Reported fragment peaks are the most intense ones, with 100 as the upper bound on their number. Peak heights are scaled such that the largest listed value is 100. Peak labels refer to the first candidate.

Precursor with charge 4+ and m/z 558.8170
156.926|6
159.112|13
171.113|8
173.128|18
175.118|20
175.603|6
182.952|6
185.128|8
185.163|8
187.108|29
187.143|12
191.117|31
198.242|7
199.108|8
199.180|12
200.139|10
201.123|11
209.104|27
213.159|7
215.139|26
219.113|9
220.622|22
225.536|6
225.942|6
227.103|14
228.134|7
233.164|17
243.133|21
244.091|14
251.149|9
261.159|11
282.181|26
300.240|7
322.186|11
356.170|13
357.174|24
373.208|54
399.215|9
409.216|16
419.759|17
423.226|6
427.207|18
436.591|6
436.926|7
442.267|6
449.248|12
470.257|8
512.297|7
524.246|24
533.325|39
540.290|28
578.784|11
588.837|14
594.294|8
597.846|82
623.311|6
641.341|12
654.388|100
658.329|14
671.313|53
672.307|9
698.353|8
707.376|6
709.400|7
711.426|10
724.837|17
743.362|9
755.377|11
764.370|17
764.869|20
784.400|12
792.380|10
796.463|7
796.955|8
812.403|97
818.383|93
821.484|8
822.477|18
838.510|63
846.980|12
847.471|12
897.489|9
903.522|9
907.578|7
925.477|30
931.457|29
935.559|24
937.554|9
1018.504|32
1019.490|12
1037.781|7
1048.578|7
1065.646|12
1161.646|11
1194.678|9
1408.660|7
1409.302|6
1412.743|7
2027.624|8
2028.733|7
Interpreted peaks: y3+ +PEK (373.208), y3++ (187.108), y7+ (838.510), y7++ (419.759), y9+ +NI (1065.646), y9++ (533.325), y10+ +E (1194.678), y10++ (597.846), y11++ +L (654.388), y11+++ (436.591), y14+++ +GGL (512.297), y15++ +G (796.463), y16++ +T (846.980), y17++ +I (903.522), b2+ +AF (219.113), b4+ +AH (427.207), b5+ +I (540.290), b6+ +T (641.341), b7+ +G (698.353), b8+ +G (755.377), b9+ +G (812.403), b10+ +L (925.477), y7-NH3+ (821.484), y10-H2O++ (588.837), a2+ (191.117), a4+ (399.215), a10+ (897.489), int. GL (171.113), int. VL-CO (185.163), int. IT-CO (187.143), int. PE-CO (199.108), int. NI-CO (200.139), int. AH (209.104), int. VL (213.159), int. IT (215.139), int. PE (227.103), int. NI (228.134), int. LE (243.133), int. EN (244.091), int. HI (251.149), int. AHI (322.186), int. FAH (356.170), int. LEN (357.174), int. LLEN (470.257), y11+++ 13C (436.926)
Rank 1: AFAHITGGGLLENIPRVLPEK
Est. probability: 99%
PTMs: none | Molecular formula: C102H166N28O28 | Calculated monoisotopic mass: 2231.2426 Da | Precursor mass error: -1.7 ppm | Matched intensity: 55% | Bond coverage: 12 of 20 | Species: Homo sapiens | Observed mass: 2231.239 Da
Likely co-fragmented peptide: VSIFFDYAR (2+, m/z 559.29): y1+ (175.118), y3+ (409.216), y4+ (524.246), y5+ (671.313), y6+ (818.383), y7+ (931.457)

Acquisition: Sample from Homo sapiens. Recorded for this sample: strain: HEK293; material: cell lysate; extract: GFP-Trap affinity pull-down. The digesting enzyme was trypsin. Setup: Q Exactive HF-X, HCD.